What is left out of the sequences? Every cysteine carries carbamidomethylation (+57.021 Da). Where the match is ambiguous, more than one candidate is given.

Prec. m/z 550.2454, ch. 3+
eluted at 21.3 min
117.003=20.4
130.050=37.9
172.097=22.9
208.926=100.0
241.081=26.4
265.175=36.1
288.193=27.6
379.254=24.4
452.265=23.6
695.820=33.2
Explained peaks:
y(4): 452.265
y(12)++: 695.820
b(1) +[Acetyl]-S: 130.050
b(2)-H2O: 241.081
ID: [Acetyl]-SEAETHEQENPHAK, weak, 60%
Observed mass: 1647.714 Da

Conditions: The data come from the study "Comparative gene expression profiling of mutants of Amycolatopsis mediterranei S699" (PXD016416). Sample organism: Amycolatopsis mediterranei S699. Experimental condition: material: cells. Digestion: trypsin. Which instrument? Q Exactive.